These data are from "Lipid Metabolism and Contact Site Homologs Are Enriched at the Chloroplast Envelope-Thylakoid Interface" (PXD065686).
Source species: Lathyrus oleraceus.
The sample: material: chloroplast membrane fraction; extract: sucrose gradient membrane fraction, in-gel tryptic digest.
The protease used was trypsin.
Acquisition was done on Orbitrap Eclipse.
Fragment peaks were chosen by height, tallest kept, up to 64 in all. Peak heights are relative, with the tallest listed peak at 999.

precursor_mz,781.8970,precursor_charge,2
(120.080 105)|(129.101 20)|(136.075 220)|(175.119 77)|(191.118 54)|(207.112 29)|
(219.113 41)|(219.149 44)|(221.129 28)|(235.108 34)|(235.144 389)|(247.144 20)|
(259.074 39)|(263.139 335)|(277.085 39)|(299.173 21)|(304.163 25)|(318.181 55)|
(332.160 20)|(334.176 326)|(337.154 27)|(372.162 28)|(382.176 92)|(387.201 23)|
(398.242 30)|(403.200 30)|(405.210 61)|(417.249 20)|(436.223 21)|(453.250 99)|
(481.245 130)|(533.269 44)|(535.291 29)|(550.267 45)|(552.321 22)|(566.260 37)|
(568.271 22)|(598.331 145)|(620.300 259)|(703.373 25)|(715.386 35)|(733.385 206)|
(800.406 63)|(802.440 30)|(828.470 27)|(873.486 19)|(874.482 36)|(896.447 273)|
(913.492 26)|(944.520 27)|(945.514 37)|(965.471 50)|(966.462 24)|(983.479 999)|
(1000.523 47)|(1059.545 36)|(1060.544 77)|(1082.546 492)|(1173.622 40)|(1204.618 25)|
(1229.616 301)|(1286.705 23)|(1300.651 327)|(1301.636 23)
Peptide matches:
1) VYAFVSYLSQTER 0.99
Modified residues: none
Precursor error: +1.1 ppm
Backbone bonds with an ion: 11 of 12
Source protein: RRM domain-containing protein (KIW84_030064, A0A9D5AYW5)
Protein's organism: Pisum sativum
Precursor neutral mass: 1561.779 Da
Order taken from the database: V1-Y2
Annotation:
m/z 120.080: immonium F
m/z 136.075: immonium Y
m/z 175.119: y1
m/z 191.118: AF-CO internal
m/z 207.112: YA-CO internal
m/z 219.113: AF internal
m/z 219.149: FV-CO internal
m/z 235.108: YA internal
m/z 235.144: a2
m/z 247.144: FV internal
m/z 263.139: b2
m/z 304.163: y2
m/z 318.181: AFV internal
m/z 334.176: b3
m/z 382.176: YAF internal
m/z 387.201: y3-H2O
m/z 405.210: y3
m/z 453.250: a4
m/z 481.245: b4
m/z 533.269: y4
m/z 620.300: y5
m/z 733.385: y6
m/z 896.447: y7
m/z 965.471: y8-H2O
m/z 983.479: y8
m/z 1082.546: y9
m/z 1229.616: y10
m/z 1300.651: y11
Probable co-eluting peptide: EM[+15.9949]ILDAAVDIAGTAR, 2+, precursor 781.40. Ions: b2 277.085, y7 703.373, y8 802.440, y10 944.520, y11 1059.545